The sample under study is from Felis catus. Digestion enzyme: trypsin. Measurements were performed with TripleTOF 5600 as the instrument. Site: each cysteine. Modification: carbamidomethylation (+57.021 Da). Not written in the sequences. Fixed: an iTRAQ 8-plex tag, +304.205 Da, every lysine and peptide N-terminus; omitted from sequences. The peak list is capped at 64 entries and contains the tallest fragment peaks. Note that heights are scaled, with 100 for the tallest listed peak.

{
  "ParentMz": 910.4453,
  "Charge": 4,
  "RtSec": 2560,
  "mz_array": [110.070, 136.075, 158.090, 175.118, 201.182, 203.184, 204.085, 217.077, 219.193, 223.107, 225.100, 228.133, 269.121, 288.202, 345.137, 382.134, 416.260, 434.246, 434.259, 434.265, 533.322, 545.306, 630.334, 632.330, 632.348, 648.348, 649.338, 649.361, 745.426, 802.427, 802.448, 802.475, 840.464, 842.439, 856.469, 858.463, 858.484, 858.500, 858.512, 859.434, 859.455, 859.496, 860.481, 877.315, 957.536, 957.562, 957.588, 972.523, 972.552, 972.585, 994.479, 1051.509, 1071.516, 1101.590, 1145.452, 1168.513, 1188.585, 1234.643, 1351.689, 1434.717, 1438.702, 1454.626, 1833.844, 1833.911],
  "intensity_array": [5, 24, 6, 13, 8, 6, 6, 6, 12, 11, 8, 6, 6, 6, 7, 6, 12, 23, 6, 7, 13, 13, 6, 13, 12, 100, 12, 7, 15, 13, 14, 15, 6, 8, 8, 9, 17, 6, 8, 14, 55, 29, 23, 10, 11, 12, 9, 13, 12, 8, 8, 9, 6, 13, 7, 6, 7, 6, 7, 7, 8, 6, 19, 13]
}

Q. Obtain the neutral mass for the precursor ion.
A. Mass (neutral) 3637.752 Da, computed as (m/z − 1.00728) × 4.

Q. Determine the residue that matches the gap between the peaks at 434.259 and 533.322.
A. Observed difference: 99.063. Matching residue: valine (V). Residue mass: 99.068.

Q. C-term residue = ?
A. Arginine, i.e. R.

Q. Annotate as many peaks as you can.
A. 648.348 [b3] | 859.455 [y8] | 136.075 [imm Y] | 1833.844 [b13] | 858.484 [b5] | 745.426 [y6] | 802.448 [y7] | 1101.590 [y10] | 533.322 [b2] | 175.118 [y1] | 632.330 [y5] | 545.306 [y4] | 972.552 [y9] | 416.260 [y3] | 957.562 [b6] | 1051.509 [b16 2+] | 225.100 [internal SH] | 994.479 [b15 2+] | 842.439 [y8-NH3] | 1438.702 [y13] | 1434.717 [b10-H2O] | 345.137 [internal SEQ] | 1351.689 [y12] | 382.134 [internal HED] | 228.133 [internal IGG] | 1234.643 [b8] | 158.090 [y1-NH3] | 269.121 [internal PGN] | 840.464 [b5-H2O] | 630.334 [b3-H2O] | 288.202 [y2] | 434.259 [b1] | 110.070 [imm H]

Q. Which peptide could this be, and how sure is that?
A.
* EVDPLVYNMSHEDPGNVSYSEIGGLSEQIR - 99%

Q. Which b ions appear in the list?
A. b1, b2, b3, b5, b6, b8, b13, b15 and b16.

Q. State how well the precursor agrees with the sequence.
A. The m/z calculates to 910.4451, so the error is +0.2 ppm.